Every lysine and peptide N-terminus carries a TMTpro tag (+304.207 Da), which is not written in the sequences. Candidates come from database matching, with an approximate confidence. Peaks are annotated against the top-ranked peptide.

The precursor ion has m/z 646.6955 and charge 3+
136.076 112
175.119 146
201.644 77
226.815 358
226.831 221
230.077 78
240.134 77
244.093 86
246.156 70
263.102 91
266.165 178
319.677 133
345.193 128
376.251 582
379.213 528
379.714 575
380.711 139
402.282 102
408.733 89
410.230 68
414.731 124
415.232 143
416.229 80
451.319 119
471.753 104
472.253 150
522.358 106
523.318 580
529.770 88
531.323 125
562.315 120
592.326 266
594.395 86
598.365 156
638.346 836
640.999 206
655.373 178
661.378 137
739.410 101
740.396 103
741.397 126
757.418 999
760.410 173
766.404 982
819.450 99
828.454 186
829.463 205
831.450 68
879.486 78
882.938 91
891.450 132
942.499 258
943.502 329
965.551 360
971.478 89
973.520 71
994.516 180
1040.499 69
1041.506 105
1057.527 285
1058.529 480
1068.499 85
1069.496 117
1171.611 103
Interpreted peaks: y1+ 175.119; y2+ 246.156; b3+ 592.326; y6+ 598.365; b5+ 760.410; b6+ 831.450; y10+ 965.551; b8+ 973.520
Putative IDs:
1. ESAPAAAAPAAQPALAAR | 0.90
Mass error: -0.4 ppm
Cleavages seen: 7 of 17

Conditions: Protease for the digest: trypsin. What were the spectra measured on? Orbitrap Fusion Lumos.